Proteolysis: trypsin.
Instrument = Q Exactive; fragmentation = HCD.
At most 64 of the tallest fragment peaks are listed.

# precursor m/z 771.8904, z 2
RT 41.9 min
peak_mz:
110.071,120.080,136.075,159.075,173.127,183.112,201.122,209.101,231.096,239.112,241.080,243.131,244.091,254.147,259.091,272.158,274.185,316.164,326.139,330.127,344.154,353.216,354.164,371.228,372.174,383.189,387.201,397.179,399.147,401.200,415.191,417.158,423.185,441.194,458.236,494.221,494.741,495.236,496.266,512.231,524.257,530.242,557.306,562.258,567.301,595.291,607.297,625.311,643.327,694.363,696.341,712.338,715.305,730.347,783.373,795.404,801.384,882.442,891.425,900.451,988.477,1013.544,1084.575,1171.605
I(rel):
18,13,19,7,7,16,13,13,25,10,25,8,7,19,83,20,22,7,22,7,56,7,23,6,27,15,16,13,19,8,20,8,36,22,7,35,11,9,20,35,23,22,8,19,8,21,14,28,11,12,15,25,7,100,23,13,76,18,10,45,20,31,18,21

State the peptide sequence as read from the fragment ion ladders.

For precursor m/z 771.8904 and charge 2+: neutral mass 1541.766 Da.

y series read C-terminus first; origin at water plus a proton (19.018):
y? 344.154: +325.136 = an unresolved gap
y? 415.191: +71.037 = A
y? 562.258: +147.067 = F
y? 730.347: +168.089 = a gap that could be A + P
y? 801.384: +71.037 = A
y? 900.451: +99.067 = V
y? 1013.544: +113.093 = L/I
y? 1084.575: +71.031 = A
y? 1171.605: +87.030 = S
From the last y ion up to MH+: 371.17 = an unresolved gap

From a start of one proton (1.007), the b ions read from the N-terminal end:
b2 259.091: +258.084 = a gap consistent with E + E
b3 372.174: +113.083 = L/I
b5 530.242: +158.068 = a gap that could be A + S, or G + T
b6 643.327: +113.085 = L/I

From these steps alone: <258.084>LSALVA<168.089>FA<325.136>. Leu and Ile weigh the same, so both are written L.

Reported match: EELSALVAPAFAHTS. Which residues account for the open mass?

EE accounts for the 258.084 gap (calc. 258.085).
PA accounts for the 168.089 gap (calc. 168.090).
HTS accounts for the 325.136 gap (calc. 325.139).
Total: 1541.773 Da calculated, 1541.766 Da from the precursor.

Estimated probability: 99%
Peak assignments:
immonium H	110.071
immonium F	120.080
internal-SA	159.075
internal-LS-CO	173.127
internal-LS-H2O	183.112
internal-LS	201.122
internal-AH	209.101
a2+	231.096
internal-HT	239.112
b2-H2O+	241.080
internal-EL	243.131
internal-LSA-H2O	254.147
b2+	259.091
internal-LSA	272.158
internal-PAF	316.164
y3+	344.154
b3-H2O+	354.164
internal-SALV	371.228
b3+	372.174
internal-APAF	387.201
y4-H2O+	397.179
y8++	401.200
y4+	415.191
b4-H2O+	441.194
b5-H2O+	512.231
internal-PAFAH	524.257
b5+	530.242
y5+	562.258
b6-H2O+	625.311
b6+	643.327
y7-H2O+	712.338
y7+	730.347
y8-H2O+	783.373
y8+	801.384
y9-H2O+	882.442
y9+	900.451
y10+	1013.544
y11+	1084.575
y12+	1171.605